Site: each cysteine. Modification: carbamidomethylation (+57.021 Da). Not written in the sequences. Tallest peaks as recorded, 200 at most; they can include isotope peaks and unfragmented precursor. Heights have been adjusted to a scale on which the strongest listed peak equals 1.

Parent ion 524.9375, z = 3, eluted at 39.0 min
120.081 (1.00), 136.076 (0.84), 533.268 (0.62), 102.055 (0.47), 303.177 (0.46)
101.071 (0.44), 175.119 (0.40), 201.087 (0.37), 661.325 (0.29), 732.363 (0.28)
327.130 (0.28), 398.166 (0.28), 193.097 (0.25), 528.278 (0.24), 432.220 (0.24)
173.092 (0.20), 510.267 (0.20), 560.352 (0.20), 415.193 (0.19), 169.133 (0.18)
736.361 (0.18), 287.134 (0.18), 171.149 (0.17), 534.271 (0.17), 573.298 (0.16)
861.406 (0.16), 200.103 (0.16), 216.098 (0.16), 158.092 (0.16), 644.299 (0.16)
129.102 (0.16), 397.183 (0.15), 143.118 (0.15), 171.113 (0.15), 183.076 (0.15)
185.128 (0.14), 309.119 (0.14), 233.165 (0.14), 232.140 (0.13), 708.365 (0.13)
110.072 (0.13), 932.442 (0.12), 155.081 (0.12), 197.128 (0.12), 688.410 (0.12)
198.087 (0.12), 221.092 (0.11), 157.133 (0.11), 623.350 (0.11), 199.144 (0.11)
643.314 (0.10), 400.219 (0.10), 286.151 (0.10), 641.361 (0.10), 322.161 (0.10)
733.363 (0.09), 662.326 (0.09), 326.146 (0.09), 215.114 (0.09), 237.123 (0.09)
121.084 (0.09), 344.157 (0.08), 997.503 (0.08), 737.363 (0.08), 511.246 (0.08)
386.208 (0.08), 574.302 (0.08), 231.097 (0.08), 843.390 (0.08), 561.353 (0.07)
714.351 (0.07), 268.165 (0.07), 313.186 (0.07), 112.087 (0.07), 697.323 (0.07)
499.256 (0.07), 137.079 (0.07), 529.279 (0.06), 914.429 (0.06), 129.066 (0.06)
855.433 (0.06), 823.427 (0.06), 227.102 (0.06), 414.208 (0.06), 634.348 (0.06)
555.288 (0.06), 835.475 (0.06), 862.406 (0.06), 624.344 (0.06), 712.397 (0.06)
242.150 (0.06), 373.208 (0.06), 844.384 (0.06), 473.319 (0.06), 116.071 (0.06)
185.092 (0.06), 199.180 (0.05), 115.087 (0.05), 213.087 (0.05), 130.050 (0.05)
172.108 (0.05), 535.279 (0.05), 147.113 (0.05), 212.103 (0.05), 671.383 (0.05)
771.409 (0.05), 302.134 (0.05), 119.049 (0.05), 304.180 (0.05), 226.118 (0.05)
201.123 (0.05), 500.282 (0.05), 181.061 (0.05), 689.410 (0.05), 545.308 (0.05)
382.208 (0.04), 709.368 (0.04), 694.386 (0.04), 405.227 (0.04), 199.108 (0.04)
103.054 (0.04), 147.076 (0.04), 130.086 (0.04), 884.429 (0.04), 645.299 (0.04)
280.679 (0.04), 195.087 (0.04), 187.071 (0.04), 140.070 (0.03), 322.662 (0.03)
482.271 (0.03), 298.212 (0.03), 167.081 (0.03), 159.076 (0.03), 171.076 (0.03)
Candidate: QSQALIAEAQTEAGR
How sure: confident
Alternatives: nothing close
Modifications: none
Molecular formula: C64H109N21O25
Theoretical neutral mass: 1571.7903 Da
Precursor mass error: +0.2 ppm
Matched intensity: 56%
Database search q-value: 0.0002
Taxon: Synechococcus elongatus
Order taken from the database: Q1-S2
What each peak is:
a(1): 101.071
imm(E): 102.055
imm(R-NH3): 112.087
internal AG: 129.066
internal AL-CO: 157.133
y(1)-NH3: 158.092
internal QA-CO: 172.108
internal AE-CO: 173.092
y(1): 175.119
internal AE-H2O: 183.076
internal AL: 185.128
b(2)-H2O: 198.087
internal QA: 200.103
internal AE: 201.087
internal TE-H2O: 213.087
y(2)-NH3: 215.114
b(2): 216.098
internal TE: 231.097
y(2): 232.140
y(3)-NH3: 286.151
internal SQA: 287.134
internal ALI: 298.212
internal TEA: 302.134
y(3): 303.177
y(3) iso1: 304.180
internal QAL: 313.186
y(6)-H2O^2+: 322.161
y(6)-H2O^2+ iso1: 322.662
b(3)-H2O: 326.146
b(3)-NH3: 327.130
b(3): 344.157
b(4)-H2O: 397.183
b(4)-NH3: 398.166
internal SQAL: 400.219
y(4)-H2O: 414.208
b(4): 415.193
y(4): 432.220
a(5): 500.282
b(5)-H2O: 510.267
b(5)-NH3: 511.246
b(5): 528.278
b(5) iso1: 529.279
y(5): 533.268
y(5) iso1: 534.271
y(5) iso2: 535.279
b(6)-H2O: 623.350
b(6): 641.361
y(6)-H2O: 643.314
y(6)-NH3: 644.299
y(6)-NH3 iso1: 645.299
y(6): 661.325
y(6) iso1: 662.326
b(7)-H2O: 694.386
b(7): 712.397
y(7)-H2O: 714.351
y(7): 732.363
y(7) iso1: 733.363
b(8)-H2O: 823.427
y(8)-H2O: 843.390
y(8): 861.406
y(8) iso1: 862.406
y(9)-H2O: 914.429
y(9): 932.442

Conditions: Sample organism: Synechococcus elongatus PCC 7942 = FACHB-805. Experimental condition: strain: PCC 7942; material: isolated thylakoid membranes; genotype: wild type; medium: BG11; treatment: growth light (40 µmol photons m-2 s-1); time: 14 days. Proteins were digested with trypsin. Acquisition was done on Q Exactive.